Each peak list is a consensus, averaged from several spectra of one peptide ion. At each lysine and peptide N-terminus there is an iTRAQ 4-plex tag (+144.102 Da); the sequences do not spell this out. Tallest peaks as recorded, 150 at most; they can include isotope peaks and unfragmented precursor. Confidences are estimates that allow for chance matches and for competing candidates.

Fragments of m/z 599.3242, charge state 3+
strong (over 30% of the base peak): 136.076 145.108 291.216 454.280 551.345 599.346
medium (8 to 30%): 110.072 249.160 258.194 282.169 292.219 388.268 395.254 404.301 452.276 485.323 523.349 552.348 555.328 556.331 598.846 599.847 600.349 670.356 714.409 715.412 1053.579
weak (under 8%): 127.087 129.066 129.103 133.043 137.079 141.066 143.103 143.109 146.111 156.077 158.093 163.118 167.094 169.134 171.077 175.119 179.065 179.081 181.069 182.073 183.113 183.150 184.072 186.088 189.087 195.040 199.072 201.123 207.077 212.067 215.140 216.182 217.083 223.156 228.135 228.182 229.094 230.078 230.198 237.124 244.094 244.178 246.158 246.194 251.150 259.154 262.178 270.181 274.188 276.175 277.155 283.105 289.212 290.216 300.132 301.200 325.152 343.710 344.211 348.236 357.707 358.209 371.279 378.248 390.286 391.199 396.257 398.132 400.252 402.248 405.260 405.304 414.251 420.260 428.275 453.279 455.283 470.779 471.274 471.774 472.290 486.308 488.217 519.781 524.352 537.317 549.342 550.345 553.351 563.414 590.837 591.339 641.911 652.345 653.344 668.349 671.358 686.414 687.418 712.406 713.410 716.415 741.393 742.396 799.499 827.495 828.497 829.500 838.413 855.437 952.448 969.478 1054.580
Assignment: HLGVYINNADTYK, firm
PTMs: only the fixed ones
Molecular formula: C76[13C]6H126N20[15N]2O23
Bond coverage: 12 of 12
Protein match: Leucine aminopeptidase (LAP, Q8IL11)
Stretches of unproven order: none
Peak annotations:
291.216	y1
454.280	y2
555.328	y3
670.356	y4
741.393	y5
855.437	y6
969.478	y7
282.169	b1
395.254	b2
452.276	b3
551.345	b4
276.175	b4++
714.409	b5
357.707	b5++
827.495	b6
414.251	b6++
471.274	b7++
274.188	y1-NH3
537.317	y3-H2O
652.345	y4-H2O
838.413	y6-NH3
952.448	y7-NH3
519.781	b8-NH3++
523.349	a4
686.414	a5
799.499	a6
158.093	int(NA-CO)
186.088	int(NA)
189.087	int(DT-CO)
199.072	int(DT-H2O)
217.083	int(DT)
228.135	int(IN)
229.094	int(NN)
249.160	int(YI-CO)
270.181	int(LGV)
277.155	int(YI)
300.132	int(NNA)
391.199	int(YIN)
110.072	immonium H
136.076	immonium Y
145.108	tag ion
137.079	immonium Y M+1
146.111	tag ion M+1
292.219	y1 M+1
358.209	b5++ M+1
396.257	b2 M+1
453.279	b3 M+1
455.283	y2 M+1
471.774	b7++ M+1
524.352	a4 M+1
552.348	b4 M+1
553.351	b4 M+2
556.331	y3 M+1
653.344	y4-H2O M+1
671.358	y4 M+1
687.418	a5 M+1
715.412	b5 M+1
716.415	b5 M+2
742.396	y5 M+1
828.497	b6 M+1
829.500	b6 M+2

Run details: Sample organism: Plasmodium falciparum. Ion dissociation was performed by HCD.